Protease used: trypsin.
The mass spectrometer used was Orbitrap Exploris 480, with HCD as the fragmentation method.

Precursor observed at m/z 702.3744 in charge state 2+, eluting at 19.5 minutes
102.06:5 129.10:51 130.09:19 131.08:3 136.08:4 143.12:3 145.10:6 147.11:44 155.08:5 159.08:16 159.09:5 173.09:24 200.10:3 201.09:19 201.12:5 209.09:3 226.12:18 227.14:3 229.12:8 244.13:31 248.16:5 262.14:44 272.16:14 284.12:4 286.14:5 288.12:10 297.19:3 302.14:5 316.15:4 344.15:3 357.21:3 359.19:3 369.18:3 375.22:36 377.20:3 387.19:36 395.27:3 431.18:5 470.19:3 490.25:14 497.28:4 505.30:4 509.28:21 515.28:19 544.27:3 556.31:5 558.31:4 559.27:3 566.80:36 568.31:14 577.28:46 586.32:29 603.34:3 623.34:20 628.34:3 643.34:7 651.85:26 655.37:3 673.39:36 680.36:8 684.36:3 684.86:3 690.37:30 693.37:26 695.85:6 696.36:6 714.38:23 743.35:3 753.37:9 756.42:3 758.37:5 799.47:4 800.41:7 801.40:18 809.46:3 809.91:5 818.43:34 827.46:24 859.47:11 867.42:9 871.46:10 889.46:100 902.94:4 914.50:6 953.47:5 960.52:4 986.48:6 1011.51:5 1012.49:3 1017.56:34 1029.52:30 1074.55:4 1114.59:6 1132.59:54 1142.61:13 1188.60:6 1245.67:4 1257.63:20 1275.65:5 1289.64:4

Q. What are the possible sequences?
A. {"TGIDKAQISDLDK": "99%"}

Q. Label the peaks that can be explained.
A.
y1+ 147.11
y2+ 262.14
y3+ 375.22
y4+ 490.25
y5+ 577.28
y6+ 690.37
y7+ 818.43
y8+ 889.46
y9+ 1017.56
y9++ 509.28
y10+ 1132.59
y10++ 566.80
y11+ 1245.67
y11++ 623.34
y12++ 651.85
b2+ 159.08
b3+ 272.16
b4+ 387.19
b5+ 515.28
b6+ 586.32
b7+ 714.38
b8+ 827.46
b9+ 914.50
b10+ 1029.52
b11+ 1142.61
b12+ 1257.63
y1-H2O+ 129.10
y1-NH3+ 130.09
y2-H2O+ 244.13
y3-H2O+ 357.21
y5-H2O+ 559.27
y7-H2O+ 800.41
y7-NH3+ 801.40
y8-H2O+ 871.46
y12-NH3++ 643.34
b4-H2O+ 369.18
b5-H2O+ 497.28
b6-H2O+ 568.31
b7-H2O+ 696.36
b10-H2O+ 1011.51
b10-NH3+ 1012.49
a2+ 131.08
a4+ 359.19
a8+ 799.47
precursor-H2O++ 693.37
int AQ 200.10
int IS 201.12
int ID 229.12
int GID 286.14
int ISD 316.15
int DLD 344.15
int SDLD 431.18
Likely also present: AETADIDTTNNTWPAKETK (3+, m/z 702.67): b2+ 201.09, y2+ 248.16, b3+ 302.14, y3+ 377.20, y4+ 505.30, y6+ 673.39, y7+ 859.47, y8+ 960.52, y10+ 1188.60